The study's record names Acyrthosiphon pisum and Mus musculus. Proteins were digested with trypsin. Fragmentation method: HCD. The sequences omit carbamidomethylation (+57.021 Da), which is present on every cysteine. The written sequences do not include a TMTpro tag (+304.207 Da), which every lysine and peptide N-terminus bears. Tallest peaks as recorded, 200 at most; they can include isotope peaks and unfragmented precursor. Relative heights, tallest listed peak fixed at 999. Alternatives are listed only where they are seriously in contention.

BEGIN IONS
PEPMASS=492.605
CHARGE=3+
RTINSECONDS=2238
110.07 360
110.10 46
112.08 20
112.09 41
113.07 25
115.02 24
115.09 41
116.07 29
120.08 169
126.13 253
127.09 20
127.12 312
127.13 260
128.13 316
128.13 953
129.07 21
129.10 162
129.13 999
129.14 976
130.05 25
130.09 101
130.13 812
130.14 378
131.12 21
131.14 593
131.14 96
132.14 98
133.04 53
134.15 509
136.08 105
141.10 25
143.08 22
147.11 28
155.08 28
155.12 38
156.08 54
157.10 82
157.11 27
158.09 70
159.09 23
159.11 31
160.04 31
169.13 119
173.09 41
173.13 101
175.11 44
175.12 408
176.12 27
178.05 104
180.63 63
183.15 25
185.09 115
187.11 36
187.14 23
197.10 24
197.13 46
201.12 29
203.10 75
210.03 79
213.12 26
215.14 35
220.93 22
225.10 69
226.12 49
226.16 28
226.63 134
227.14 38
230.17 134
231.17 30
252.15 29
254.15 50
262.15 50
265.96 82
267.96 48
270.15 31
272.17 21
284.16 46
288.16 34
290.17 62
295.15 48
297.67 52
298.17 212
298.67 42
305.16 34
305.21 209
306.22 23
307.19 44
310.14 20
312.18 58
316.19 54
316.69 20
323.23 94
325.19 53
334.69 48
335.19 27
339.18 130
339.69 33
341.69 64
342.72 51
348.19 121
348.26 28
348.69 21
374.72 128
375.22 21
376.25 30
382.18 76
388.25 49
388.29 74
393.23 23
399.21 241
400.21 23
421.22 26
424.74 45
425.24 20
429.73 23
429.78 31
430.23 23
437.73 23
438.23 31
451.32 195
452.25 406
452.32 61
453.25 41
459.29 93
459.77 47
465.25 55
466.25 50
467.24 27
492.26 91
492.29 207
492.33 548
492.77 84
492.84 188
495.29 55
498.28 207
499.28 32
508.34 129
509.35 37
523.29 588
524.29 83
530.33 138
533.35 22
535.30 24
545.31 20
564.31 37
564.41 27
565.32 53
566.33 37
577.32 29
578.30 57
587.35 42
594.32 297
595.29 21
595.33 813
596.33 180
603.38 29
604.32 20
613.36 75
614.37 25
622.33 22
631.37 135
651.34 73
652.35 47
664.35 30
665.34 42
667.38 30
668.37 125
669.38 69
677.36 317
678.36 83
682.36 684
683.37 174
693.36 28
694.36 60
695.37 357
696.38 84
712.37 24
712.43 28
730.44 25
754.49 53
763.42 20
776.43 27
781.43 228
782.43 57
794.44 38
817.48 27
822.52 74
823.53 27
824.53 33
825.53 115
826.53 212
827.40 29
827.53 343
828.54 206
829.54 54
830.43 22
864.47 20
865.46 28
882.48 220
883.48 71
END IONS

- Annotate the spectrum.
  175.12  y(1)
312.18  y(2)
399.21  y(3)
498.28  y(4)
595.33  y(5)
298.17  y(5)^2
682.36  y(6)
341.69  y(6)^2
781.43  y(7)
882.48  y(8)
452.25  b(1)
523.29  b(2)
594.32  b(3)
695.37  b(4)
794.44  b(5)
651.34  b(10)^2
157.11  y(1)-H2O
158.09  y(1)-NH3
295.15  y(2)-NH3
382.18  y(3)-NH3
577.32  y(5)-H2O
578.30  y(5)-NH3
664.35  y(6)-H2O
665.34  y(6)-NH3
763.42  y(7)-H2O
864.47  y(8)-H2O
865.46  y(8)-NH3
459.29  b(2)-CH4SO
530.33  b(3)-CH4SO
631.37  b(4)-CH4SO
677.36  b(4)-H2O
730.44  b(5)-CH4SO
776.43  b(5)-H2O
817.48  b(6)-CH4SO
495.29  a(2)
667.38  a(4)
115.09  internal AA-CO
143.08  internal AA
155.08  internal AT-H2O
157.10  internal SP-CO
159.11  internal VS-CO
169.13  internal PV-CO
173.09  internal AT
173.13  internal TV-CO
185.09  internal SP
187.11  internal VS
197.10  internal SH-CO
197.13  internal PV
201.12  internal TV
225.10  internal SH
270.15  internal TVS-H2O
284.16  internal VSP
288.16  internal TVS
421.22  internal PVSH
110.07  imm H
112.09  imm R-NH3
305.21  intact tag
126.13  tag reporter
127.12  tag reporter
127.13  tag reporter
128.13  tag reporter
128.13  tag reporter
129.13  tag reporter
129.14  tag reporter
130.13  tag reporter
130.14  tag reporter
131.14  tag reporter
131.14  tag reporter
132.14  tag reporter
134.15  tag reporter
176.12  y(1) 13C
298.67  y(5)^2 13C
306.22  intact tag 13C
400.21  y(3) 13C
453.25  b(1) 13C
499.28  y(4) 13C
524.29  b(2) 13C
596.33  y(5) 13C
678.36  b(4)-H2O 13C
683.37  y(6) 13C
696.38  b(4) 13C
782.43  y(7) 13C
883.48  y(8) 13C

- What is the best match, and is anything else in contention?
  1. M[+15.9949]AATVSPVSHR	99%

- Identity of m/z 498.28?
  The ion observed at m/z 498.28 is y(4). It represents the last 4 residues (VSHR), charge 1+.

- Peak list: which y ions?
  y1, y2, y3, y4, y5, y6, y7 and y8.

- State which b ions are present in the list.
  b1, b2, b3, b4, b5 and b10.